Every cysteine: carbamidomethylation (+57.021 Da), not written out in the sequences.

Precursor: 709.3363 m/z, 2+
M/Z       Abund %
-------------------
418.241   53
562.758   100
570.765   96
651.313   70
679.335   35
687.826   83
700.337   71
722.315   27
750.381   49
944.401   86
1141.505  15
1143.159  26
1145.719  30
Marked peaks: 418.24: y3 +DKR; 679.34: y6 +SSS; 750.38: y7 +A; 1141.51: y10 +YNN; 562.76: y10-NH3(2+); 722.32: b6-NH3; 700.34: precursor-H2O(2+)
Candidate sequences: {"YIYNNASSSDKR": 0.90}
Mods: none; Theoretical neutral mass: 1416.6634 Da; Intensity explained: 47%; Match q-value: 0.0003; Residues the ladder does not order: Y1-I2, Y3-N5, D10-R12

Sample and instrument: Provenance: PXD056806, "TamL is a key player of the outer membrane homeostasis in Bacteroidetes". The origin of the sample is Flavobacterium johnsoniae. Experimental condition: medium: CYE medium. Proteins were digested with trypsin. Mass spectrometer: timsTOF Pro.